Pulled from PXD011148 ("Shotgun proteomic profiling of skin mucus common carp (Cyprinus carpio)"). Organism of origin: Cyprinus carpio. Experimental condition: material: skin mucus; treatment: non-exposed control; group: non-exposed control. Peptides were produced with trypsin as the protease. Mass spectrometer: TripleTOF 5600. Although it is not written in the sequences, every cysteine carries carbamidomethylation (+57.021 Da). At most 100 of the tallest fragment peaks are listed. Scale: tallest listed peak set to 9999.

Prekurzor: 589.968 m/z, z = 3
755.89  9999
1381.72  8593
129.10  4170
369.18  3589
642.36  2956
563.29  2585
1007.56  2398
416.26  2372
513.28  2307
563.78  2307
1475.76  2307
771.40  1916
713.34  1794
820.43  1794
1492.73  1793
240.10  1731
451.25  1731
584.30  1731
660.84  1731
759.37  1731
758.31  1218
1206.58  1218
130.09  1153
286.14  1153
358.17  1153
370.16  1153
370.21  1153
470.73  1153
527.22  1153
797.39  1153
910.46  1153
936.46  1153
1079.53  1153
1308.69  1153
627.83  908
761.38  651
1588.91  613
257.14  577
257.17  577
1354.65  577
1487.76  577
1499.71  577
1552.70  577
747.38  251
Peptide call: (ac)-SKEQQTPREPEQLR
Probability: 99%
Could also be: none
Formula: C73H122N24O27; Calculated monoisotopic mass: 1766.8911 Da; Intensity explained: 49%; Bonds covered: 6 of 13; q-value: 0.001; Neutral mass: 1766.882 Da; Order not fixed by the main ion series: S1-K2, Q4-R8, P10-E11, Q12-L13
Assignments:
y12++: 755.89
y11+: 1381.72
b3-H2O+: 369.18
y5+: 642.36
y3+: 416.26
b9++: 563.78
y6+: 771.40
y12-H2O+: 1492.73
precursor-NH3+++: 584.30
b10-NH3+: 1206.58
b3-NH3+: 370.16
b13++: 797.39
y7-NH3+: 910.46
y12-NH3++: 747.38